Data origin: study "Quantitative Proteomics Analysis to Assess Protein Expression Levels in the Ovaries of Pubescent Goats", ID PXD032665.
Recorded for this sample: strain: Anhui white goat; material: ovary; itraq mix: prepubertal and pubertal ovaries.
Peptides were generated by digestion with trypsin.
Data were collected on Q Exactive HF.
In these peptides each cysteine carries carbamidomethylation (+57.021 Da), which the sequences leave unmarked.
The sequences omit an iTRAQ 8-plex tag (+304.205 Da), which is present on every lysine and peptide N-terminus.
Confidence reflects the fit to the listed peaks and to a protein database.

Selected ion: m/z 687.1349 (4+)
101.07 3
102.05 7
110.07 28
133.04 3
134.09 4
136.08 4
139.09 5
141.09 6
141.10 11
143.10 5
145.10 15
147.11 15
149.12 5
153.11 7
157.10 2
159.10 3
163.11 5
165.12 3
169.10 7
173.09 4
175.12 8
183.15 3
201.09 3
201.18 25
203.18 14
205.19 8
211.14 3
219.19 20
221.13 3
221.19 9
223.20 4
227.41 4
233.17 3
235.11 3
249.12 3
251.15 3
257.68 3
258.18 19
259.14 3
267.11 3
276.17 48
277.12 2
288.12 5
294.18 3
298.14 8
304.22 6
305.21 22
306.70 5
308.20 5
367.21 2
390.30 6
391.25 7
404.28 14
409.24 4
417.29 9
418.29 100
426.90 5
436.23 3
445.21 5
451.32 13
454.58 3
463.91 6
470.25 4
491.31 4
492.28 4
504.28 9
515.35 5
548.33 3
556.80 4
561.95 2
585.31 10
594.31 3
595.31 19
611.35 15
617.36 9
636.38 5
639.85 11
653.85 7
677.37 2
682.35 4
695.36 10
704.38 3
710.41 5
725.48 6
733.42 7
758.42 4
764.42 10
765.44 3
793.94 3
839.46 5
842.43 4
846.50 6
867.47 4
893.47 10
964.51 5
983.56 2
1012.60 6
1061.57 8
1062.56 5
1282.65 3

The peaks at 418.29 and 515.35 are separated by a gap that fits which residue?
gap=97.06; residue=proline (P); residue mass=97.05

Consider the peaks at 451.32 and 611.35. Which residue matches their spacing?
Observed 160.03, residue mass 160.03, matched to cysteine (C) with carbamidomethylation.

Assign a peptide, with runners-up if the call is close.
LPPLTADFAEDKEVCK
How sure: 99%

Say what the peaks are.
102.05 (imm. E), 133.04 (imm. C(cam)), 288.12 (TAD internal), 305.21 (cleaved tag), 308.20 (PPL internal), 390.30 (a1), 409.24 (PPLT internal), 418.29 (b1), 451.32 (y1), 515.35 (b2), 595.31 (PPLTAD internal), 611.35 (y2), 636.38 (y5^2+), 677.37 (EDK internal), 710.41 (y3), 725.48 (b4), 758.42 (y7^2+), 793.94 (y8^2+), 839.46 (y4), 867.47 (y9^2+), 1012.60 (b7)

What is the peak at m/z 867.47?
It is y9^2+ at m/z 867.47: the last 9 residues (FAEDKEVCK), charge 2+.

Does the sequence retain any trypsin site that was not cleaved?
Cleavage was missed after K12, for a total of 1.